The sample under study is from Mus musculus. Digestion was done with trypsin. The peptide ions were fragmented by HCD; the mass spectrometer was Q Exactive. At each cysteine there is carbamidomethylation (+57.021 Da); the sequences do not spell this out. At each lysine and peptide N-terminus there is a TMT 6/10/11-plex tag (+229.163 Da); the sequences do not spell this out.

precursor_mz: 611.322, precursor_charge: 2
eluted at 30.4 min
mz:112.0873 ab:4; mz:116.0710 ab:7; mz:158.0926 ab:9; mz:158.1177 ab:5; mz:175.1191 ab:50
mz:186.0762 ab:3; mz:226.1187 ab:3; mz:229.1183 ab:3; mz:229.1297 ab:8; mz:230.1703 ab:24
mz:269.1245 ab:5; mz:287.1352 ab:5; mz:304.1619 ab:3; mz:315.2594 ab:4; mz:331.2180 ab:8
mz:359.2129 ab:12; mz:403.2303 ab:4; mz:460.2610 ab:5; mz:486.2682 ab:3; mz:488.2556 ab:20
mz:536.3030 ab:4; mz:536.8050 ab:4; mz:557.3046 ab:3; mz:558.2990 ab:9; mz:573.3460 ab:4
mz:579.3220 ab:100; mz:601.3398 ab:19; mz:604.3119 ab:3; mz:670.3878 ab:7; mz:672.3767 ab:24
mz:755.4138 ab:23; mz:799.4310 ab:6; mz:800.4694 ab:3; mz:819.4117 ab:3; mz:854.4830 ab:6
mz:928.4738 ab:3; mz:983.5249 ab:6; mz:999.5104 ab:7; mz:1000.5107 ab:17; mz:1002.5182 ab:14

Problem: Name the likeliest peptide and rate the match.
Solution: EQ(deam)LAM(ox)VER 99%

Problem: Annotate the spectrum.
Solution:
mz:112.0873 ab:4 Imm-R-NH3; mz:116.0710 ab:7 unassigned; mz:158.0926 ab:9 y1-NH3; mz:158.1177 ab:5 unassigned; mz:175.1191 ab:50 y1
mz:186.0762 ab:3 unassigned; mz:226.1187 ab:3 unassigned; mz:229.1183 ab:3 unassigned; mz:229.1297 ab:8 unassigned; mz:230.1703 ab:24 intact tag
mz:269.1245 ab:5 unassigned; mz:287.1352 ab:5 y2-NH3; mz:304.1619 ab:3 y2; mz:315.2594 ab:4 unassigned; mz:331.2180 ab:8 a1
mz:359.2129 ab:12 b1; mz:403.2303 ab:4 y3; mz:460.2610 ab:5 a2; mz:486.2682 ab:3 y4-CH4SO; mz:488.2556 ab:20 b2
mz:536.3030 ab:4 unassigned; mz:536.8050 ab:4 unassigned; mz:557.3046 ab:3 y5-CH4SO; mz:558.2990 ab:9 unassigned; mz:573.3460 ab:4 a3
mz:579.3220 ab:100 p-CH4SO²⁺; mz:601.3398 ab:19 b3; mz:604.3119 ab:3 unassigned; mz:670.3878 ab:7 y6-CH4SO; mz:672.3767 ab:24 b4
mz:755.4138 ab:23 b5-CH4SO; mz:799.4310 ab:6 y7-CH4SO; mz:800.4694 ab:3 unassigned; mz:819.4117 ab:3 b5; mz:854.4830 ab:6 b6-CH4SO
mz:928.4738 ab:3 unassigned; mz:983.5249 ab:6 b7-CH4SO; mz:999.5104 ab:7 unassigned; mz:1000.5107 ab:17 unassigned; mz:1002.5182 ab:14 unassigned

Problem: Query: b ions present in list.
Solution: b1, b2, b3, b4 and b5.

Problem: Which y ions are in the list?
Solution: y1, y2 and y3.

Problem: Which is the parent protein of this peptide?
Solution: Myosin-2 (Myh2, G3UW82), residues 1676 to 1683 (not unique: other genes encoding it, 2).

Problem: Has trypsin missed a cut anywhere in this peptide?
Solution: Zero missed sites.